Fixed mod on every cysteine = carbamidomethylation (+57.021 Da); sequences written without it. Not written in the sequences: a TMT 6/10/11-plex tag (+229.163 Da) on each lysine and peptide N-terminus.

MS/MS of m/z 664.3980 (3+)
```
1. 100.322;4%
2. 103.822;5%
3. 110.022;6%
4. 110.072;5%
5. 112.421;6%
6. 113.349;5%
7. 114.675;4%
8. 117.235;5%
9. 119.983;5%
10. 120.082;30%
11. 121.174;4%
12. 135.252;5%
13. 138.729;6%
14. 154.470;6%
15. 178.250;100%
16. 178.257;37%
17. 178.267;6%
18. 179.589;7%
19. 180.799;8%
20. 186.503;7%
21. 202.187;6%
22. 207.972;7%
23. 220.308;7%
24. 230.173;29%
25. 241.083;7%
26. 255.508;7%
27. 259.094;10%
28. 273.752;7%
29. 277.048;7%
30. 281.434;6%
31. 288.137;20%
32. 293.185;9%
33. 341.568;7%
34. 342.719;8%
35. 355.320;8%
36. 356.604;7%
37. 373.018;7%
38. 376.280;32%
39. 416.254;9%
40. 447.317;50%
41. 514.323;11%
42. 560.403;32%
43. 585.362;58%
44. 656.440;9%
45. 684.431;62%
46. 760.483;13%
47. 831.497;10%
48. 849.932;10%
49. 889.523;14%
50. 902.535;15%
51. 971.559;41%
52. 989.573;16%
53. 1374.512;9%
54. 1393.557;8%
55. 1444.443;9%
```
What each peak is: 376.280 is y1 +K | 447.317 is y2 +A | 560.403 is y3 +L | 760.483 is y5 +EA | 889.523 is y6 +E | 514.323 is b3 +AVN | 585.362 is b4 +A | 684.431 is b5 +V | 831.497 is b6 +F | 902.535 is b7 +A | 989.573 is b8 +S | 971.559 is b8-H2O | 656.440 is a5 | 241.083 is int. EE-H2O | 259.094 is int. EE | 120.082 is imm F | 230.173 is cleaved tag
Plausible peptides:
* AVNAVFASIEEALAK 99%
PTMs: only the fixed ones; Calculated monoisotopic mass: 1990.1505 Da; Precursor error: +10.9 ppm; Intensity explained: 53%; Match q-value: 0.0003; Protein: Histone family protein DNA-binding protein (Dhaf_0135, B8FZC1); Protein positions: 24-38; Precursor neutral mass: 1990.172 Da

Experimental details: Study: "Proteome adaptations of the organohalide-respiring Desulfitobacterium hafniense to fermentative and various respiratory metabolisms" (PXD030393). The sample analysed here came from Desulfitobacterium hafniense DCB-2. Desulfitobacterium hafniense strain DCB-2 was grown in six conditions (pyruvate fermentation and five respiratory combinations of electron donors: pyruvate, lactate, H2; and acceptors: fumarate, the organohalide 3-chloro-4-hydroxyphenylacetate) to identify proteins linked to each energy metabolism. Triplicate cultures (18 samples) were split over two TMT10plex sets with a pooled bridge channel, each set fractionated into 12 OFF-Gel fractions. Recorded for this sample: strain: DCB-2; material: cells; extract: OFF-Gel peptide fraction; fraction: 05. Digestion: trypsin. Run on Orbitrap Fusion Lumos, fragmented with HCD.